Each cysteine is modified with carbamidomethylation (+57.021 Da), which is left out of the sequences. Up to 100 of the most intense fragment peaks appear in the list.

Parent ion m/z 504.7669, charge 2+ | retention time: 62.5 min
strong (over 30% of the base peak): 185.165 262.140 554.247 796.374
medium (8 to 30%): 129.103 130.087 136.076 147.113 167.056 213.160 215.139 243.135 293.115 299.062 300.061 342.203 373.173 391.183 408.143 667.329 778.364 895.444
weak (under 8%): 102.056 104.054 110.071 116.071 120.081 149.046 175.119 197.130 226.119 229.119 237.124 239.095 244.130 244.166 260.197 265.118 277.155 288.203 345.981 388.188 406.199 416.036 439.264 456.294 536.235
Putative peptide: LVEIYEDK
Confidence: secure, 99%
Mods: none | Theoretical neutral mass: 1007.5175 Da | Mass error: +1.7 ppm | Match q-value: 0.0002
Fragment assignments:
185.165  a2
796.374  y6
554.247  y4
262.140  y2
136.076  immonium Y
213.160  b2
373.173  y3-H2O
129.103  y1-H2O
667.329  y5
778.364  y6-H2O
391.183  y3
895.444  y7
408.143  int(YED)
147.113  y1
293.115  int(YE)
243.135  int(EI)
130.087  y1-NH3
342.203  b3
215.139  int(EI-CO)
229.119  int(VE)
406.199  int(EIY)
388.188  int(EIY-H2O)
277.155  int(IY)
102.056  immonium E
244.130  y2-H2O
265.118  int(YE-CO)
536.235  y4-H2O

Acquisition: Cleavage enzyme: trypsin. Instrument for these spectra: Q Exactive.